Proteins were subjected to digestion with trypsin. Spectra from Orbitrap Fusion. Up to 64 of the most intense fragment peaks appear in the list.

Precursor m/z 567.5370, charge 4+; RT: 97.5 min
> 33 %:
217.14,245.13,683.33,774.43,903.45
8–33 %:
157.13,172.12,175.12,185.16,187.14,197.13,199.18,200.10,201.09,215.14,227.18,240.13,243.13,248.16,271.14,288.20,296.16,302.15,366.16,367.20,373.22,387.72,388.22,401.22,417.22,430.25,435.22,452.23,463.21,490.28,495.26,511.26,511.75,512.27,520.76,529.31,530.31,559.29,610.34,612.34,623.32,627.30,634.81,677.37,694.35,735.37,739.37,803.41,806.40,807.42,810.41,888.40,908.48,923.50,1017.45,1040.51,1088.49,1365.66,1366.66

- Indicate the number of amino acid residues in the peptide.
  20 residues.

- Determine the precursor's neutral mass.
  2266.119 Da [(m/z − 1.00728) × 4].

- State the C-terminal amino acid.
  Arginine, R.

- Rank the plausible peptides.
  MIEKPFGVPPMHPANMAMLR (very high, 99%)

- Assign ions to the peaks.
  y1 175.12, y2 288.20, y4 490.28, y6 735.37, y7 806.40, y8 903.45, y8^2+ 452.23, y9 1040.51, y9^2+ 520.76, y11^2+ 634.81, y12 1365.66, y12^2+ 683.33, b2 245.13, b7 803.41, a2 217.14, internal PFG 302.15, internal PMH 366.16, internal KPF 373.22, internal PFGV 401.22, internal KPFG 430.25, internal PPMH 463.21, y12 13C 1366.66
Looks chimeric with: ARPDAVEALPFLGQGR, 3+, precursor 566.31. Ions: y4 417.22, b5 511.26, y5 530.31, y6 677.37, b7 739.37, y7 774.43, b8 810.41, b9 923.50